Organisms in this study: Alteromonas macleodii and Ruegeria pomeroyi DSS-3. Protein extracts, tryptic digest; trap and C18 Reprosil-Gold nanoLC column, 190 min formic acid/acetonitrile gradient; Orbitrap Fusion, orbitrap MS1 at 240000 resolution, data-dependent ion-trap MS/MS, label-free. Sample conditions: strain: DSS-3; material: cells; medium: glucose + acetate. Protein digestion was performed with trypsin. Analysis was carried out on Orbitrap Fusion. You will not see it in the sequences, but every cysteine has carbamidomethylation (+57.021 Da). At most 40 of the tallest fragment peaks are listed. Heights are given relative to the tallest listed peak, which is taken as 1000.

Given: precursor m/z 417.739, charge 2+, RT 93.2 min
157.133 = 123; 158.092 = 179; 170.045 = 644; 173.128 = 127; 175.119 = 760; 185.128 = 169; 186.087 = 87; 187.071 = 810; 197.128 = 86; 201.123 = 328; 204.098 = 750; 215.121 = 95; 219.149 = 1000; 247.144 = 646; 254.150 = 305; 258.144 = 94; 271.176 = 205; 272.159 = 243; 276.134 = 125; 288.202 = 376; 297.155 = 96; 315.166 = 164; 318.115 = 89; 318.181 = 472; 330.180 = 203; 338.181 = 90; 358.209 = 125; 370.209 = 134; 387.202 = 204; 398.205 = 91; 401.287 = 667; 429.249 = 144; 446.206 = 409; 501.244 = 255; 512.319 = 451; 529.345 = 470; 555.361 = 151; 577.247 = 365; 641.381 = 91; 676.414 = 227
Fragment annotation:
ion	m/z
y2	204.10
b2	247.14
b3	318.18
y2-H2O	186.09
y2-NH3	187.07
a2	219.15
int ALS-H2O	254.15
int SLG	258.14
int ALS	272.16
Possible sequences:
* FVALSLGQ (probable)
Calculated mass: 833.4647 Da
Cleavages seen: 3 of 7
From protein: Probable periplasmic serine endoprotease DegP-like (SPO1333, Q5LTS9)
Location: 478-485
Organism: Ruegeria pomeroyi
Residues whose order the peaks leave open: F1-V2, L4-L6, G7-Q8
Likely co-fragmented peptide: KGEMMFQILR, charge 3, m/z 418.22; its peaks: y1 175.12, y2 288.20, b3 315.17, y3 401.29, b4 446.21, y4 529.35, b5 577.25, y5 676.41